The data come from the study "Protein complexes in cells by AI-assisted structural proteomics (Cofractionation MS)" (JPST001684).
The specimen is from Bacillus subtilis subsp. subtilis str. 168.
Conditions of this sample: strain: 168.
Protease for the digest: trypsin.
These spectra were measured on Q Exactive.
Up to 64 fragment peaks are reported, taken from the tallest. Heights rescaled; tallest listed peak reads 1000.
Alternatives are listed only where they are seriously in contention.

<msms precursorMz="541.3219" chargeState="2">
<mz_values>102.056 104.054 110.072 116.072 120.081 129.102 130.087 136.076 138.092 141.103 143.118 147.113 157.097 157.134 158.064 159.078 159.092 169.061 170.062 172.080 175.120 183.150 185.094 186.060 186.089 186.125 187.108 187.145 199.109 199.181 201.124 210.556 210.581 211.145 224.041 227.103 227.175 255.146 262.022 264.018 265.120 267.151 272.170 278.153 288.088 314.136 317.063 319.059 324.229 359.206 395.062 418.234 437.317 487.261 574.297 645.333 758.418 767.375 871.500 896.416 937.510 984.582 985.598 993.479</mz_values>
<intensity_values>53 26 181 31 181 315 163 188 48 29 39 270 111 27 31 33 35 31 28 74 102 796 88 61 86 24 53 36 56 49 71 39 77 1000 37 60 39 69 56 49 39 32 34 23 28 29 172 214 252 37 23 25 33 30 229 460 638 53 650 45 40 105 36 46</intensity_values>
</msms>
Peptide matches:
  PLILASQSPR (99%)
Precursor error: +0.1 ppm
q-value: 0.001
Species: Bacillus subtilis
Precursor neutral mass: 1080.629 Da
Stretches of unproven order: none
Peaks accounted for: internal-SP-CO 157.097, internal-AS 159.078, y1 175.120, a2 183.150, internal-SP 185.094, internal-LI-CO 199.181, b2 211.145, internal-LI 227.175, y2-NH3 255.146, y2 272.170, b3 324.229, y3 359.206, b4 437.317, y4 487.261, y5 574.297, y6 645.333, y7 758.418, y8 871.500, y9 984.582